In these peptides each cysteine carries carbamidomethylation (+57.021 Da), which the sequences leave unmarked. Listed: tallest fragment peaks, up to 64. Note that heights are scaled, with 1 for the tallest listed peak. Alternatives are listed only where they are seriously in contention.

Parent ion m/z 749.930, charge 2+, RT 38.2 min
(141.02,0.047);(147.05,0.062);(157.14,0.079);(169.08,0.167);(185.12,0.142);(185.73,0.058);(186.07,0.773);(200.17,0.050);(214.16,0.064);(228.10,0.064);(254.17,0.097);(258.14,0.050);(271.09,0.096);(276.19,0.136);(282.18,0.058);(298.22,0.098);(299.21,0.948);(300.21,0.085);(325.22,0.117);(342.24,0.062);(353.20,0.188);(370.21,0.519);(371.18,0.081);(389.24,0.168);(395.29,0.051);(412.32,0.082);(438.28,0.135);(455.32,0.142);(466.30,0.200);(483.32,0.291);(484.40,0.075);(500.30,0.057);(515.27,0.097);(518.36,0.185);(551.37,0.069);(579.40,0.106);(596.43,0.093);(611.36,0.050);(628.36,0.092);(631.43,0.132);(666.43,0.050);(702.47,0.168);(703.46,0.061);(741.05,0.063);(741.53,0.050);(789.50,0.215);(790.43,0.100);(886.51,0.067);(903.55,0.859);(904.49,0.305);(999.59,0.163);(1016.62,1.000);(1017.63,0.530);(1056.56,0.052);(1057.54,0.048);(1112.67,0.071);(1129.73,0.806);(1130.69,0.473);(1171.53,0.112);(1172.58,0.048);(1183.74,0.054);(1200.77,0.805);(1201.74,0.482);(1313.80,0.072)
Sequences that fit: {"ANIALLNSALEIEK": 0.99}
Modifications: none; Monoisotopic mass: 1497.8403 Da; Bond coverage: 12 of 13; Source protein: Thermosome (Nmar_1577, A9A5Z5); Protein positions: 240-253; Precursor neutral mass: 1497.845 Da; Order not shown by the fragments: A1-N2
Marked peaks:
147.05 → y1
169.08 → b2-NH3
186.07 → b2
258.14 → y2-H2O
271.09 → a3
276.19 → y2
282.18 → b3-NH3
299.21 → b3
342.24 → a4
353.20 → b4-NH3
370.21 → b4
371.18 → b4 isotope
389.24 → y3
395.29 → y7^2
455.32 → a5
466.30 → b5-NH3
483.32 → b5
484.40 → b5 isotope
500.30 → y4-H2O
518.36 → y4
579.40 → b6-NH3
596.43 → b6
631.43 → y5
702.47 → y6
703.46 → y6 isotope
741.05 → p-H2O^2
789.50 → y7
790.43 → y7 isotope
886.51 → y8-NH3
903.55 → y8
904.49 → y8 isotope
999.59 → y9-NH3
1016.62 → y9
1017.63 → y9 isotope
1112.67 → y10-NH3
1129.73 → y10
1130.69 → y10 isotope
1183.74 → y11-NH3
1200.77 → y11
1201.74 → y11 isotope
1313.80 → y12

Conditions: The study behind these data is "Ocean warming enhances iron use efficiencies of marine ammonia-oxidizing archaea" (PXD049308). The analysed material came from Nitrosopumilus maritimus SCM1. Sample conditions: strain: SCM1; material: whole cells; medium: trace metal clean medium with 1 mM ammonia. The proteins underwent trypsin digestion. Run on Orbitrap Fusion. Fragment tolerance: 0.5 m/z.